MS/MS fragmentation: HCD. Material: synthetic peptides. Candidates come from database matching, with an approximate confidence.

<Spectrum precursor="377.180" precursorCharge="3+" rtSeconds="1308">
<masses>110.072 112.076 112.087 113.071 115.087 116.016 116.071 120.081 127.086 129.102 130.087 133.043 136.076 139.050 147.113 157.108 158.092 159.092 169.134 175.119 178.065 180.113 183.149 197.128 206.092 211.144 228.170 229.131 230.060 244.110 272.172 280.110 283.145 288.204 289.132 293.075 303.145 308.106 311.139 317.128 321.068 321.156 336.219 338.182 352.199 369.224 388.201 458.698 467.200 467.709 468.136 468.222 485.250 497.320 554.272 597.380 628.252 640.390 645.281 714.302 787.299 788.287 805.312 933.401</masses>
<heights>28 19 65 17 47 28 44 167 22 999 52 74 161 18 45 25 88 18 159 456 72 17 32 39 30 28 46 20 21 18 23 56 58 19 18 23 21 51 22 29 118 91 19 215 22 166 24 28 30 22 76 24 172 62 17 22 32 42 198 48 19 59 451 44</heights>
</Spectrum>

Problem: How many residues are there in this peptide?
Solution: 8 residues.

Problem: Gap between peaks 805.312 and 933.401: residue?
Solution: They sit 128.089 apart, and that matches lysine (K) (residue mass 128.095).

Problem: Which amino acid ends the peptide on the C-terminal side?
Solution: Arginine, i.e. R.

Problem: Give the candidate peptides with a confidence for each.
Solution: PVKC[Carbamidomethyl]C[Carbamidomethyl]FYR
Reliability: confident
Other candidates: none

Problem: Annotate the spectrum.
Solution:
| m/z | ion |
|---|---|
| 112.087 | imm(R-17) |
| 120.081 | imm(F) |
| 133.043 | imm(C(cam)) |
| 136.076 | imm(Y) |
| 157.108 | y1-18 |
| 158.092 | y1-17 |
| 169.134 | a2 |
| 175.119 | y1 |
| 197.128 | b2 |
| 228.170 | int(VK) |
| 280.110 | int(C[Carbamidomethyl]F-28) |
| 283.145 | int(FY-28) |
| 289.132 | int(KC[Carbamidomethyl]) |
| 293.075 | int(C[Carbamidomethyl]C[Carbamidomethyl]-28) |
| 308.106 | int(C[Carbamidomethyl]F) |
| 311.139 | int(FY) |
| 321.068 | int(C[Carbamidomethyl]C[Carbamidomethyl]) |
| 321.156 | y2-17 |
| 338.182 | y2 |
| 388.201 | int(VKC[Carbamidomethyl]) |
| 458.698 | y6-17(2+) |
| 467.200 | y6(2+) |
| 468.136 | int(C[Carbamidomethyl]C[Carbamidomethyl]F) |
| 468.222 | b4-17 |
| 485.250 | b4 |
| 628.252 | b5-17 |
| 645.281 | b5 |
| 788.287 | y5-17 |
| 805.312 | y5 |
| 933.401 | y6 |

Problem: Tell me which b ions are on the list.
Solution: b2, b4 and b5.

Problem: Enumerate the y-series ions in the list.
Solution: y1, y2, y5 and y6.

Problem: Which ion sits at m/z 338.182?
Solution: m/z 338.182: y2, the last 2 residues (YR), charge 1+.